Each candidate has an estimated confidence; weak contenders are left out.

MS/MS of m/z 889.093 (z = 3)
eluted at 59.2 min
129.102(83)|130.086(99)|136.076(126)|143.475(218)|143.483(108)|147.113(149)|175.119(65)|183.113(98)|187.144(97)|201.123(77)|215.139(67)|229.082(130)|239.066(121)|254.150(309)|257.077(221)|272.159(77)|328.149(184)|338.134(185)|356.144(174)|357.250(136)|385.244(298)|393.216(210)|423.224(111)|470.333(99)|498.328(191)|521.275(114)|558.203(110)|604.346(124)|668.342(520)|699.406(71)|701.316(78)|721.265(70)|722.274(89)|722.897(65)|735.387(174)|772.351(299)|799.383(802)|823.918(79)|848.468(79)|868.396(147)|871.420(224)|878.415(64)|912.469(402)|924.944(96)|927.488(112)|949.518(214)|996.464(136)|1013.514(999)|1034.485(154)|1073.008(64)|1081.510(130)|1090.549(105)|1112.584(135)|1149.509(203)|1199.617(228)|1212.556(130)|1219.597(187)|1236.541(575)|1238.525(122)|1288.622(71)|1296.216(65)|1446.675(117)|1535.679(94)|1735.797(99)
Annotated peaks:
147.113 y1 +K
393.216 y3 +M[+15.9949]V
521.275 y4 +Q
668.342 y5 +F
799.383 y6 +M
912.469 y7 +I
1013.514 y8 +T
1112.584 y9 +V
1199.617 y10 +S
1446.675 y12 +SC[+57.0215]
201.123 b2 +LS
272.159 b3 +A
385.244 b4 +L
498.328 b5 +I
699.406 b7 +NS
927.488 b10 +GGN
1090.549 b11 +Y
1219.597 b12 +E
129.102 y1-H2O
130.086 y1-NH3
604.346 y5-CH4SO
735.387 y6-CH4SO
848.468 y7-CH4SO
949.518 y8-CH4SO
183.113 b2-H2O
254.150 b3-H2O
1288.622 b13-H2O
1535.679 b15-H2O
1735.797 b17-H2O
357.250 a4
470.333 a5
187.144 internal-TI-CO
215.139 internal-TI
136.076 imm. Y
Match: LSALINSGGNYESC[+57.0215]SVTIMFQM[+15.9949]VK (near certain, 99%)
Modifications: carbamidomethylation on C14 and oxidation on M22
Theoretical neutral mass: 2664.2597 Da
Intensity explained: 61%
Backbone bonds with an ion: 17 of 23
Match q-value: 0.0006
Protein match: Chromosome condensation protein dpy-27 (dpy-27, P48996)
Position in protein: 151-174
Residues whose order the peaks leave open: L1-S2, N6-S7, G8-N10, S13-C14, M22-V23

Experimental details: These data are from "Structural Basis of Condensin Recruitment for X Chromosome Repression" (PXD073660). Sample species: Caenorhabditis elegans. Sample conditions: treatment: BS3 cross-linking; dose: 0.5 mM BS3; extract: in-gel trypsin digest of cross-linked bands. The protease here was trypsin. Tandem mass spectra were obtained on Orbitrap Ascend.